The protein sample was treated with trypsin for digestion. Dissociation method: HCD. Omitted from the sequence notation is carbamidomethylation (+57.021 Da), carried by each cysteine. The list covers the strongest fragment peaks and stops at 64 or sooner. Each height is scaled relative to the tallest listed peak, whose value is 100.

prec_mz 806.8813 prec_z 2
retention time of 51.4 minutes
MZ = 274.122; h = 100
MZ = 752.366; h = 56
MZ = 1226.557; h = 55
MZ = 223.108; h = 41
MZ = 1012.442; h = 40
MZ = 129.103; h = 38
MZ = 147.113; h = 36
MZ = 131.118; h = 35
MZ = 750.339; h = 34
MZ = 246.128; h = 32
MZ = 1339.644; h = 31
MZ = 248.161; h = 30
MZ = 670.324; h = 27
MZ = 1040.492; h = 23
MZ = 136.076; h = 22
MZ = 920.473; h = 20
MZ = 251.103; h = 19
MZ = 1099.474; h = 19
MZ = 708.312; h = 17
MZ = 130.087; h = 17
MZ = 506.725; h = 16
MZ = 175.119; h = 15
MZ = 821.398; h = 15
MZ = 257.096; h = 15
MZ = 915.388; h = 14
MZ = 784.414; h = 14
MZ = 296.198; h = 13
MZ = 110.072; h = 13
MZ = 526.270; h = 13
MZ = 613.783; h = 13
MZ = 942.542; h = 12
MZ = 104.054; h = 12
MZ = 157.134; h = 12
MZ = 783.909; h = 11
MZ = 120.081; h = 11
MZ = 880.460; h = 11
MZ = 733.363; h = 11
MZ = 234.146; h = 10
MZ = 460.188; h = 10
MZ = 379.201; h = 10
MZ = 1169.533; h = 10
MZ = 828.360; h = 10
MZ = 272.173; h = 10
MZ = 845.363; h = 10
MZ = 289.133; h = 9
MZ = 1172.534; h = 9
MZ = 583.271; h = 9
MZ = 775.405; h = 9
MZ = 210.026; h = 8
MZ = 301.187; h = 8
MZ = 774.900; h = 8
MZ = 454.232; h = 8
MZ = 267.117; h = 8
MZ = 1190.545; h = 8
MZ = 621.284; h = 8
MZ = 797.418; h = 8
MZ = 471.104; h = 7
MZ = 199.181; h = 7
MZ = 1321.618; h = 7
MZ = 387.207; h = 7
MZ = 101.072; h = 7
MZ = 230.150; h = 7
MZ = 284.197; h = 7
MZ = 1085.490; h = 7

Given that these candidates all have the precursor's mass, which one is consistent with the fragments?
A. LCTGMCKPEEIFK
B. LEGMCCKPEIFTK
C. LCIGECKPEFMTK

C (LCIGECKPEFMTK). Count the b and y ions that match: 5 for A, 3 for B and 15 for C.

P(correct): 99%
Fragment annotation: 147.11 y1, 248.16 y2, 379.20 y3, 526.27 y4, 752.37 y6, 880.46 y7, 1040.49 y8, 1169.53 y9, 1226.56 y10, 613.78 y10 2+, 1339.64 y11, 670.32 y11 2+, 750.34 y12 2+, 274.12 b2, 387.21 b3, 129.10 y1-H2O, 130.09 y1-NH3, 230.15 y2-H2O, 246.13 a2, 289.13 internal CK, 460.19 internal CIGE, 104.05 imm. M, 120.08 imm. F